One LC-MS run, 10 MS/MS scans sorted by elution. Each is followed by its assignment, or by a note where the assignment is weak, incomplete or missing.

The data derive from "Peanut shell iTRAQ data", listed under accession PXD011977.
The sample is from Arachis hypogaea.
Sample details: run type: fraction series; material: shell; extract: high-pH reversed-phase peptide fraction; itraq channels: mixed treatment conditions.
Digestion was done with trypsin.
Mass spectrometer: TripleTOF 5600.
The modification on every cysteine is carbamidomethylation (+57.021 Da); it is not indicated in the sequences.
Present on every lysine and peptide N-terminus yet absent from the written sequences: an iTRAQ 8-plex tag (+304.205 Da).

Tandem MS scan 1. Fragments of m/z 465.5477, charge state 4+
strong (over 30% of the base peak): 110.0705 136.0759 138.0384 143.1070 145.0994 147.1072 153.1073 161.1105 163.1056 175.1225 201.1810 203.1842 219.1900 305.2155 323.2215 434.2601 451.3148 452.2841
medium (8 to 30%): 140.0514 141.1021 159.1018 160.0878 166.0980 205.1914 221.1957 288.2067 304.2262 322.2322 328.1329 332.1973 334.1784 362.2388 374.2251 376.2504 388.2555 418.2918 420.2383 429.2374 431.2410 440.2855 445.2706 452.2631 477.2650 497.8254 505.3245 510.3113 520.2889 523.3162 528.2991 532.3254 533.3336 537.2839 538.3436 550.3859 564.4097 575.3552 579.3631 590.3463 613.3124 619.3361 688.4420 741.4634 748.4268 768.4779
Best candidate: LSGKPGFLK (prob. 65%)
Fragment matches:
418.2918  b1
451.3148  y1
452.2841  y7³⁺
497.8254  b4²⁺
505.3245  b2
768.4779  y4

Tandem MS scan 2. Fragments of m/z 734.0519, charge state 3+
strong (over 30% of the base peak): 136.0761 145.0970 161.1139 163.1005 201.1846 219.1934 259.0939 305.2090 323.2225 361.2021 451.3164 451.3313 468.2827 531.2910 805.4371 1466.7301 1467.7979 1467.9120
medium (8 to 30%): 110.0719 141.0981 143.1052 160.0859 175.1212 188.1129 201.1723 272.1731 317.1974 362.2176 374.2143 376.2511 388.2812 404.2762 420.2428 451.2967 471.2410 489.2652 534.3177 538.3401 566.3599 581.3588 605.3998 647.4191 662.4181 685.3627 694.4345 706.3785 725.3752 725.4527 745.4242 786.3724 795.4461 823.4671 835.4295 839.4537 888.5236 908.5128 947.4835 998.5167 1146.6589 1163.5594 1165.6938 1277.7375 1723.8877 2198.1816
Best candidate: AM(ox)TPPEESQGSNISK (prob. 60%)
Fragment matches:
376.2511  b1
451.3164  y1
947.4835  b6
1163.5594  b8

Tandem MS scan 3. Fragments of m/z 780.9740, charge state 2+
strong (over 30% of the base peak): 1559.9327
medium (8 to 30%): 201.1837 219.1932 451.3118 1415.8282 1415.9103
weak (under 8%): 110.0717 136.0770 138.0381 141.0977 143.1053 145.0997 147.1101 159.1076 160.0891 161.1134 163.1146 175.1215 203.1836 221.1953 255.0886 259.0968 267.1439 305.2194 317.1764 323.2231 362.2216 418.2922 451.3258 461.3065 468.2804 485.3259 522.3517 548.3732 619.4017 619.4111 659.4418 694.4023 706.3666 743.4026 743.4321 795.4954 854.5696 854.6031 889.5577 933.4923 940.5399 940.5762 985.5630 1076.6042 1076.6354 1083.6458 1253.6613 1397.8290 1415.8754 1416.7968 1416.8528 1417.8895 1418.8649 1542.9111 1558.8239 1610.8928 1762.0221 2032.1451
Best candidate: not identified

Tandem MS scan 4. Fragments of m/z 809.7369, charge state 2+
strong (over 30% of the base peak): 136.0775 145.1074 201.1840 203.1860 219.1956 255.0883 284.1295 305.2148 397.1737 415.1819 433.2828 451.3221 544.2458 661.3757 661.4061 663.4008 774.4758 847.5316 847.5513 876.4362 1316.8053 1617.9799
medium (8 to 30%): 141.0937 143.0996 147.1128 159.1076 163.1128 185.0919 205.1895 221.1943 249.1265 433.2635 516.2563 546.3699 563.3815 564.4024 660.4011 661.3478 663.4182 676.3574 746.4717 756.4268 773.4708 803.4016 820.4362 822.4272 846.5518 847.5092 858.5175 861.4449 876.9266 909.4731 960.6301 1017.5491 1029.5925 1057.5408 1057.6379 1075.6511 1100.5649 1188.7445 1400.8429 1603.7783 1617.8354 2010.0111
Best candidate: not identified

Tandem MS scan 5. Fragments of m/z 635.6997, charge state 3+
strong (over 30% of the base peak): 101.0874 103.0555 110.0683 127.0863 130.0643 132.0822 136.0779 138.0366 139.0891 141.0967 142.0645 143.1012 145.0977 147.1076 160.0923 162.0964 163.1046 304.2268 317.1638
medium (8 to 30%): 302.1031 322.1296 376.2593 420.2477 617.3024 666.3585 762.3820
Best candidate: unidentified

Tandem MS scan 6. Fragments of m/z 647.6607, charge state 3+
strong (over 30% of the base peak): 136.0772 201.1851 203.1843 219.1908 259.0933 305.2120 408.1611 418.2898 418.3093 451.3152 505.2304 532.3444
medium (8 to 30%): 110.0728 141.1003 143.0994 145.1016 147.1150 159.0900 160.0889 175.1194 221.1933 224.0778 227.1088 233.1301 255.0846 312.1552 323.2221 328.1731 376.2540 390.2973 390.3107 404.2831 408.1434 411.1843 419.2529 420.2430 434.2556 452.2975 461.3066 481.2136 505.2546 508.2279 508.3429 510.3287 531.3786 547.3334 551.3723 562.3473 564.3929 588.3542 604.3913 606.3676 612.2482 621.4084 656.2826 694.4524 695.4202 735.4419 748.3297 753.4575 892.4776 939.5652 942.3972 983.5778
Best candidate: unassigned

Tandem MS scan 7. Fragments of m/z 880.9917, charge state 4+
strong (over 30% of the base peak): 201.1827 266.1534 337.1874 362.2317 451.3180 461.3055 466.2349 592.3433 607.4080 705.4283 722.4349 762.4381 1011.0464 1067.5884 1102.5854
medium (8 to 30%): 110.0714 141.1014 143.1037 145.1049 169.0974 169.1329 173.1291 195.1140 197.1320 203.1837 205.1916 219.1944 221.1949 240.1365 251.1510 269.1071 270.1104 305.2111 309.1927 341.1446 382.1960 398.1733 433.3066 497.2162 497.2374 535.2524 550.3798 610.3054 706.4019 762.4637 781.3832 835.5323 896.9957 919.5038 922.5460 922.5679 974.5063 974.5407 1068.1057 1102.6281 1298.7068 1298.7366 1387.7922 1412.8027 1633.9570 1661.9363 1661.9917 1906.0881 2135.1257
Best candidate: unknown
Several fragments fit a peptide of similar m/z: GVMLGPDQPVILHMLDIPPAAESLNGVK, charge 4, m/z 880.74; its peaks: y1 451.3180, b2 461.3055, b3 592.3433, y3 607.4080, b4 705.4283, b8 1102.5854, b10 1298.7068, b13 1661.9363

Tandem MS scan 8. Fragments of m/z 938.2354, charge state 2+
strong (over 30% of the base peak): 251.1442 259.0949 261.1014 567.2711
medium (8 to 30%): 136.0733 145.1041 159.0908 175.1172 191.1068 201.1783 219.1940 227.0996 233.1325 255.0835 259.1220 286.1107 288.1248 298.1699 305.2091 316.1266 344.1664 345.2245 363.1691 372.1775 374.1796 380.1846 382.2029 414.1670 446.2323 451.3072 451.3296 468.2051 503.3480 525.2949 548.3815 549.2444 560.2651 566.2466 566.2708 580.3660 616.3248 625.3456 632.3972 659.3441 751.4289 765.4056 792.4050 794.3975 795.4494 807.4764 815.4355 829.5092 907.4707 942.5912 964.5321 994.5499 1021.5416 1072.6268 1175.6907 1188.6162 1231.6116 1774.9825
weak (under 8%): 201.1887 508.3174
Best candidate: no reliable match

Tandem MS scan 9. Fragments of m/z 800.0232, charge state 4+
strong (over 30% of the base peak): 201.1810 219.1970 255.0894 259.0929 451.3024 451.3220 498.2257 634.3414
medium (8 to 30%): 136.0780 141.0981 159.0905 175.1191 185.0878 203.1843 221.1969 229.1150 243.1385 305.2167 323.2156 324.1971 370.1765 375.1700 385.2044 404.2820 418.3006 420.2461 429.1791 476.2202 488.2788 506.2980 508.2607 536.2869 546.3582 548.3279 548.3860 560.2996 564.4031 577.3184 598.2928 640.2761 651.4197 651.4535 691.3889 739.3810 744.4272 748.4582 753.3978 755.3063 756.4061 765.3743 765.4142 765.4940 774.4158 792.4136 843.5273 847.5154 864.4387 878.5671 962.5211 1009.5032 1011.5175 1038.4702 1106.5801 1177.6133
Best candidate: none found

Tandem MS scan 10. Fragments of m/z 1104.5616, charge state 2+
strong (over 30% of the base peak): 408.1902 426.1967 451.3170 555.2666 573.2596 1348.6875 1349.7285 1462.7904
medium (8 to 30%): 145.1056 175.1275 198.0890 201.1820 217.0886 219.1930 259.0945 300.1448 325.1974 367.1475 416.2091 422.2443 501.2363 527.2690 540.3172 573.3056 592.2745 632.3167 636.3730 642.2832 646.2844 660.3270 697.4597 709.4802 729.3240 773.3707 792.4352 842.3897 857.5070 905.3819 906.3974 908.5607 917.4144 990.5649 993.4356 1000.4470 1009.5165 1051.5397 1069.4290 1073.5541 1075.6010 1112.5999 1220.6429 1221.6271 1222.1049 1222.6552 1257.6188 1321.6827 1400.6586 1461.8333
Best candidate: no reliable match